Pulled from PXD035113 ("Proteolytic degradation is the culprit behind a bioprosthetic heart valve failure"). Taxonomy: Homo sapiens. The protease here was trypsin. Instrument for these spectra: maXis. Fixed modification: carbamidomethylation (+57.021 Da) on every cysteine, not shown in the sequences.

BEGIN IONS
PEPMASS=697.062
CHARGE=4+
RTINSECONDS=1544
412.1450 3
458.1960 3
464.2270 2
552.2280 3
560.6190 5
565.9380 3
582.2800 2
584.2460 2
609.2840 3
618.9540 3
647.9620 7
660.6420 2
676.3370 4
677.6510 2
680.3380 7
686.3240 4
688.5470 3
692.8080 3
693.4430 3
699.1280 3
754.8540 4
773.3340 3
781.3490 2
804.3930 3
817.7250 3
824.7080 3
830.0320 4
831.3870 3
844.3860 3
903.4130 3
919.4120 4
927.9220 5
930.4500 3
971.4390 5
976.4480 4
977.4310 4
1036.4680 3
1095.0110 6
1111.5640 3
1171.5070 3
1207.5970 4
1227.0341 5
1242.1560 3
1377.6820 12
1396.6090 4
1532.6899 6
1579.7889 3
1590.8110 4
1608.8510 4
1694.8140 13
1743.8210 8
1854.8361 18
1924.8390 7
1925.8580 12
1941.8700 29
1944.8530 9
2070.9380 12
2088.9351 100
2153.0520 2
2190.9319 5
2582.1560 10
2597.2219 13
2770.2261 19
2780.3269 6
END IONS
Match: WQEGN(-17.03)VFSCSVMHEALHNHYTQK (weak); else WQ(-17.03)EGNVFSCSVMHEALHNHYTQK (very weak)
Assigned peaks for the first candidate:
- 412.1450: int. QEGN(-17.03)
- 464.2270: y7 2+
- 552.2280: int. HNHY
- 618.9540: y15 3+
- 647.9620: y16 3+
- 676.3370: y5
- 680.3380: y11-H2O 2+
- 692.8080: p-NH3 4+
- 754.8540: y12 2+
- 781.3490: y20 3+
- 804.3930: y13 2+
- 919.4120: y15-NH3 2+
- 927.9220: y15 2+
- 971.4390: y16 2+
- 1036.4680: y17-NH3 2+
- 1111.5640: y9
- 1171.5070: y20 2+
- 1227.0341: y21-H2O 2+
- 1377.6820: y11
- 1694.8140: y14
- 1854.8361: y15
- 1924.8390: y16-NH3
- 1925.8580: y16-NH3 iso1
- 1941.8700: y16
- 2070.9380: y17-H2O
- 2088.9351: y17
- 2582.1560: y22-NH3